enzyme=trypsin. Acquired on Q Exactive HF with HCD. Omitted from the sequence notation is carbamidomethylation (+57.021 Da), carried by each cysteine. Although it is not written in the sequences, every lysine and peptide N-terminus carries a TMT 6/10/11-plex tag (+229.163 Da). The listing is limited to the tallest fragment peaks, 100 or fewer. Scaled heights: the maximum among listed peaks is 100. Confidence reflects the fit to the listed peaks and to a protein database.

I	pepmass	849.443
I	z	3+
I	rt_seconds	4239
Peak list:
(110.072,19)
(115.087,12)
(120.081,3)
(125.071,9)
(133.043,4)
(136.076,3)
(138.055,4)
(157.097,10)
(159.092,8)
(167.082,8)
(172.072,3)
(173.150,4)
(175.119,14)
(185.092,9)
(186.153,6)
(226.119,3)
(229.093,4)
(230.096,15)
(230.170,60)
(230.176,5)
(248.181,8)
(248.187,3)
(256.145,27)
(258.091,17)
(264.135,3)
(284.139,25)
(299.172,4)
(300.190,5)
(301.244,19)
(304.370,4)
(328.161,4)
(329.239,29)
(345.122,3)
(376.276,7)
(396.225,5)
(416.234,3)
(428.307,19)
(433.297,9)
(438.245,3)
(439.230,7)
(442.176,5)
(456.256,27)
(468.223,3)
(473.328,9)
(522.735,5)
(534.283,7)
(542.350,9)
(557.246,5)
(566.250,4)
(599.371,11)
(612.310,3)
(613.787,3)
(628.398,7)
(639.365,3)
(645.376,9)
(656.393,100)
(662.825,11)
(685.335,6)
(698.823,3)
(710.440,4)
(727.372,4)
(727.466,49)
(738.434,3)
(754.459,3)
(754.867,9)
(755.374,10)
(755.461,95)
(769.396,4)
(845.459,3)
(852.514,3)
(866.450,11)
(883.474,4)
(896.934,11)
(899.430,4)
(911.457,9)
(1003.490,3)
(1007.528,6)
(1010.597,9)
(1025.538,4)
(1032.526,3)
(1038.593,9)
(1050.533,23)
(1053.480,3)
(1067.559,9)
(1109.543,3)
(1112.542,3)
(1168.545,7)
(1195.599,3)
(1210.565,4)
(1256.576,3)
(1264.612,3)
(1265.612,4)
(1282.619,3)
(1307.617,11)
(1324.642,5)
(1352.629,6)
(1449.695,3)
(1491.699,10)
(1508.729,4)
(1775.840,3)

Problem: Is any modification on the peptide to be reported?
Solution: No, there is none to report.

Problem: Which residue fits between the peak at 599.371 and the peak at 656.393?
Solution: The gap is 57.022, which matches glycine (G), residue mass 57.021.

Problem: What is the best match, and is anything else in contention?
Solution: VVNGGVPWPSPCPSPSSRPPSR
Estimated probability: 99%

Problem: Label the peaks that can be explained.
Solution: 133.043 [Imm-C(cam)], 157.097 [internal GV], 159.092 [Imm-W], 167.082 [internal PS-H2O], 172.072 [internal NG], 175.119 [y1], 185.092 [internal PS], 229.093 [internal NGG], 230.096 [internal PC-CO], 230.170 [intact tag], 256.145 [internal PW-CO], 258.091 [internal PC], 284.139 [internal PW], 301.244 [a1], 328.161 [internal VNGG], 329.239 [b1], 345.122 [internal SPC], 428.307 [b2], 438.245 [y4-H2O], 439.230 [y4-NH3], 442.176 [internal PSPC], 456.256 [y4], 468.223 [internal PWPS], 534.283 [y10 2+], 542.350 [b3], 599.371 [b4], 612.310 [internal PSPSSR], 628.398 [a5], 639.365 [b5-NH3], 656.393 [b5], 662.825 [y12 2+], 727.466 [a6], 738.434 [b6-NH3], 754.867 [y14 2+], 755.374 [y14 2+ M+1], 755.461 [b6], 769.396 [y7-NH3], 852.514 [b7], 866.450 [y8-NH3], 883.474 [y8], 1010.597 [a8], 1038.593 [b8], 1050.533 [y10-NH3], 1067.559 [y10], 1109.543 [y21 2+], 1210.565 [y11-NH3], 1307.617 [y12-NH3], 1324.642 [y12], 1491.699 [y14-NH3], 1508.729 [y14]